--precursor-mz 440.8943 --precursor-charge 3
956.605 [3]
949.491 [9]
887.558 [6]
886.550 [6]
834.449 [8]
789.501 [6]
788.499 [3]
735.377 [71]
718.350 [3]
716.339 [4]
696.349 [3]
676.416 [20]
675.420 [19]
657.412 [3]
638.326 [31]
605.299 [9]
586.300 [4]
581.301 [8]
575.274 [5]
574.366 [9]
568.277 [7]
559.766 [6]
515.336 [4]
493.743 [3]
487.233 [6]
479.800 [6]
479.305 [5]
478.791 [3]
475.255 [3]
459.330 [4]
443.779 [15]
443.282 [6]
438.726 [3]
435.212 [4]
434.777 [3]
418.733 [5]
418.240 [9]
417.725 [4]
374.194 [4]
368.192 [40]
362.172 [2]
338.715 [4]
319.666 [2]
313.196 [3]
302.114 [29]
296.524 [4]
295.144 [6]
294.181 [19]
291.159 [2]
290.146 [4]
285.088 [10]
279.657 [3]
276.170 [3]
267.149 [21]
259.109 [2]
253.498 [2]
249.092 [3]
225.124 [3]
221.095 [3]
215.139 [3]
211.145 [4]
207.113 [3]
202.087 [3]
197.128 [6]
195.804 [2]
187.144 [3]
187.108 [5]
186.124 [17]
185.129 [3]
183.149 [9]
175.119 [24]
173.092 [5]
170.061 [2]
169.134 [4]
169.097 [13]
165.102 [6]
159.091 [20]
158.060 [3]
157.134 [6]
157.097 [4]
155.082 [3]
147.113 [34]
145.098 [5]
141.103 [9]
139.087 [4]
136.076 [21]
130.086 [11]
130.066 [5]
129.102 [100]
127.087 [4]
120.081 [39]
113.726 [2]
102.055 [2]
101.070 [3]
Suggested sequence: GKWDVPGYKDR
Chance of being right: 0.99
Error: -0.9 ppm
Matched intensity: 35%
Backbone bonds with an ion: 8 of 10
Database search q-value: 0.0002
Protein's organism: Saccharomyces cerevisiae
Observed mass: 1319.661 Da
Peak assignments: 175.119 y1 +R; 290.146 y2 +D; 418.240 y3 +K; 581.301 y4 +Y; 291.159 y4++; 638.326 y5 +G; 319.666 y5++; 735.377 y6 +P; 368.192 y6++; 834.449 y7 +V; 417.725 y7++; 568.277 y9++ +WD; 186.124 b2 +GK; 487.233 b4 +WD; 586.300 b5 +V; 718.350 y6-NH3; 559.766 y9-NH3++; 169.097 b2-NH3; 362.172 b7-NH3++; 435.212 p-NH3+++; 136.076 immonium Y; 159.091 immonium W

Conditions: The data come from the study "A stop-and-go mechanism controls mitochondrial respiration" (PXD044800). The sample was prepared from Saccharomyces cerevisiae. The peptides result from digestion with trypsin. Data acquired on Orbitrap Exploris 480.